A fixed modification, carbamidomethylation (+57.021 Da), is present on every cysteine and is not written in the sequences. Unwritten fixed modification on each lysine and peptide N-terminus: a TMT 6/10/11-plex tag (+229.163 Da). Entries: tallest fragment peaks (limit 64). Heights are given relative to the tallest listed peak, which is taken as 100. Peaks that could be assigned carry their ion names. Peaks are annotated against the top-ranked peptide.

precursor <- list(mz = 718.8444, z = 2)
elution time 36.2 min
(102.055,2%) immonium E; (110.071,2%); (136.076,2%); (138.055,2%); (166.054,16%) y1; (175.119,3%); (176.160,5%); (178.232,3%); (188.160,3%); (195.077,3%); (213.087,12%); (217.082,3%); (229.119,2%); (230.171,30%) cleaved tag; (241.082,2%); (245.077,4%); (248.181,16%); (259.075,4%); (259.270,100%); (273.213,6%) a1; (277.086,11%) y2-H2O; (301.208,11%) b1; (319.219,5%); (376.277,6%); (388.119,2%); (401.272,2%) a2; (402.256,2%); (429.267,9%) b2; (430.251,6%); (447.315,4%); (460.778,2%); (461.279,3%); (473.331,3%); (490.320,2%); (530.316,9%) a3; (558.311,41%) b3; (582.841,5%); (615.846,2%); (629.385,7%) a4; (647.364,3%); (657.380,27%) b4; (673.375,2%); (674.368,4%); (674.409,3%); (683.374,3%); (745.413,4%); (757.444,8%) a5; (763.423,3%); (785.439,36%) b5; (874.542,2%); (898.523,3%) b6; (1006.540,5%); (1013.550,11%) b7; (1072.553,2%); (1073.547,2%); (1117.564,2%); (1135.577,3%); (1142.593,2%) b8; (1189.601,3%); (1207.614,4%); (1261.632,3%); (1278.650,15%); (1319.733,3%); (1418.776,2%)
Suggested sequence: AQEVQIDEEM(+15.99) (0.99)
Molecular formula: C56[13C]4H98N13[15N]O24S; Calculated mass: 1435.6704 Da; Mass error: +2.7 ppm; Matched intensity: 46%; Bond coverage: 9 of 9; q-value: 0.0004; Protein: Uncharacterized protein YqhY (yqhY, P54519); Residues: 126-135

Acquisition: This sample is of Bacillus subtilis PY79 origin. Digestion protease: trypsin. For these measurements the instrument was Orbitrap Fusion.